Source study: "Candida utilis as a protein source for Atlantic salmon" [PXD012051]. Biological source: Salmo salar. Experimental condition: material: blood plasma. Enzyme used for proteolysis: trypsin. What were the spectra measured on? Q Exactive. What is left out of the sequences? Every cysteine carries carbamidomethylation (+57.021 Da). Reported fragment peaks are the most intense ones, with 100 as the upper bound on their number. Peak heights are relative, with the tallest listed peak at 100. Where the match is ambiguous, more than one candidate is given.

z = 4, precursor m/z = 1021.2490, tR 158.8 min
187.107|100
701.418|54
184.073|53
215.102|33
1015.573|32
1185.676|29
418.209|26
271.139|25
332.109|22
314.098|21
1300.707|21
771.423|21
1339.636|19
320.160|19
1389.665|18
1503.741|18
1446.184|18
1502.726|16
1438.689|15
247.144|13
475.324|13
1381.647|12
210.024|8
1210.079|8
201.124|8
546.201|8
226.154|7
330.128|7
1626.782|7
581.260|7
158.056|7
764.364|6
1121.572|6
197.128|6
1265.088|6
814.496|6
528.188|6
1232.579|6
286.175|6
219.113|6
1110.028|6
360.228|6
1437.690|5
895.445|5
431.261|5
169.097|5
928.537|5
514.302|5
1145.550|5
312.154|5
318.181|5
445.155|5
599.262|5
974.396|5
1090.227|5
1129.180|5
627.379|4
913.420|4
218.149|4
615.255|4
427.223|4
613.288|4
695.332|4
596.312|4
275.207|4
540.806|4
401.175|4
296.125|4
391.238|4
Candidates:
1. DVDDTLTAFVLITMQEAHTICEN[Deamidated]YDGISNLPESIKK	0.50
2. DVDDTLTAFVLITMQEAHTICENYDGISNLPESIKK selected as M+1	0.35
A deamidated peptide is hard to tell from a heavier isotope of the unmodified one.
What each peak is (best match):
275.207	y2+ +KK
475.324	y4+ +SI
701.418	y6+ +PE
814.496	y7+ +L
928.537	y8+ +N
1015.573	y9+ +S
1185.676	y11+ +GI
1300.707	y12+ +D
1110.028	y19++
1145.550	y20++ +A
1210.079	y21++ +E
1339.636	y23++ +MQ
215.102	b2+ +DV
330.128	b3+ +D
445.155	b4+ +D
546.201	b5+ +T
1265.088	y22-H2O++
1381.647	y24-NH3++
1437.690	y25-H2O++
528.188	b5-H2O+
187.107	a2+
201.124	internal IS
219.113	internal AF
247.144	internal FV
286.175	internal LTA
314.098	internal DDT-H2O
318.181	internal AFV
320.160	internal TAF
332.109	internal DDT
360.228	internal FVL
431.261	internal AFVL